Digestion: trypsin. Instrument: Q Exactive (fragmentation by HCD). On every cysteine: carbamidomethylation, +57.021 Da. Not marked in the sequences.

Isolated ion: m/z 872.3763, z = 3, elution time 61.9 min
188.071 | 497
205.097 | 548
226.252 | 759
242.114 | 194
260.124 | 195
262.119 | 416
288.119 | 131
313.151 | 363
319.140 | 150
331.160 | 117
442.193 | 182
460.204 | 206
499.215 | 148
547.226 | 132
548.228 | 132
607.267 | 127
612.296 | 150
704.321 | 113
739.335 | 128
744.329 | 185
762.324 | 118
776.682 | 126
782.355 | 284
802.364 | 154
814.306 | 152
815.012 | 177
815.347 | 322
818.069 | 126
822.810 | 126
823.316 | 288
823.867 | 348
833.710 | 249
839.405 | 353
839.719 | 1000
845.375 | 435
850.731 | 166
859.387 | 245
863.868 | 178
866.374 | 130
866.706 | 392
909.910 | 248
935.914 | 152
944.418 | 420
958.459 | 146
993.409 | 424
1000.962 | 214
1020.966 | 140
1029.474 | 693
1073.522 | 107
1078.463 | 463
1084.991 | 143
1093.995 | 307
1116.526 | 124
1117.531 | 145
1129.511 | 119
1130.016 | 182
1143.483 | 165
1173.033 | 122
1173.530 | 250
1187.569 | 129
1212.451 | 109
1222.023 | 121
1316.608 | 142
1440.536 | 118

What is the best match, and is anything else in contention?
TASAEGLS[Phospho]TNTGEEASAITHDETSR - 90%; or TASAEGLST[Phospho]NTGEEASAITHDETSR - 5%
Positional isomers that this scan does not fully resolve.

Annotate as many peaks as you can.
242.114 -> b3-H2O, 260.124 -> b3, 288.119 -> internal SAE, 313.151 -> b4-H2O, 331.160 -> b4, 442.193 -> b5-H2O, 460.204 -> b5, 499.215 -> b6-H2O, 607.267 -> y5, 612.296 -> b7-H2O, 744.329 -> y6, 802.364 -> y15 2+, 815.012 -> y23 3+, 815.347 -> y23 3+ 13C, 839.719 -> p-H3PO4 3+, 845.375 -> y7, 859.387 -> y16 2+, 866.374 -> p-H2O 3+, 866.706 -> p-NH3 3+, 909.910 -> y17 2+, 944.418 -> y18-H3PO4 2+, 958.459 -> y8, 993.409 -> y18 2+, 1000.962 -> y19-H3PO4 2+, 1029.474 -> y20-H3PO4 2+, 1078.463 -> y20 2+, 1093.995 -> y21-H3PO4 2+, 1116.526 -> y10, 1117.531 -> y10 13C, 1129.511 -> y22-H3PO4 2+, 1130.016 -> y22-H3PO4 2+ 13C, 1173.033 -> y23-H3PO4 2+, 1173.530 -> y23-H3PO4 2+ 13C, 1187.569 -> y11, 1222.023 -> y23 2+, 1316.608 -> y12